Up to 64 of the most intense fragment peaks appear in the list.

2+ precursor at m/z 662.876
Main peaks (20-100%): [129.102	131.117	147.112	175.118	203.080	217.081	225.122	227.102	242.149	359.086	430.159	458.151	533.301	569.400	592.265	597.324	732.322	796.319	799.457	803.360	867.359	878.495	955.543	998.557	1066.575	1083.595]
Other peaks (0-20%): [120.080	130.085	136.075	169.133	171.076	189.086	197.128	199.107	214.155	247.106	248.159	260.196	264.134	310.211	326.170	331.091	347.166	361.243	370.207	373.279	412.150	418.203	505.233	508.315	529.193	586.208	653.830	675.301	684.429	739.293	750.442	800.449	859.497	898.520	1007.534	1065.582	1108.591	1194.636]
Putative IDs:
1) LQQGVDDPVLIK | near certain, 99%
Modified residues: none
Chemical formula: C59H101N15O19
Calculated monoisotopic mass: 1323.7398 Da
Cleavages seen: 9 of 11
Protein match: Tetratricopeptide repeat-containing protein trd-1 (trd-1, P41842)
Protein positions: 334-345
Organism: Caenorhabditis elegans
Order taken from the database: L1-Q2, P8-V9
Fragment ions: y1-H2O+ 129.102; y1-NH3+ 130.085; y1+ 147.112; a2+ 214.155; b2-NH3+ 225.122; b2+ 242.149; y2+ 260.196; PVL internal 310.211; b3+ 370.207; y3+ 373.279; y10-H2O++ 533.301; y5+ 569.400; y11-H2O++ 597.324; y6+ 684.429; y7+ 799.457; y8+ 898.520; y9+ 955.543; y10-H2O+ 1065.582; y10-NH3+ 1066.575; y10+ 1083.595; y11-NH3+ 1194.636

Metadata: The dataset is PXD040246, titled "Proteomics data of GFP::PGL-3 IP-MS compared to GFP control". Biological source: Caenorhabditis elegans. Conditions of this sample: material: embryos; treatment: heat stress (26 °C); extract: GFP-Trap immunoprecipitation. Protease: trypsin. Measured on Orbitrap Exploris 480 (HCD).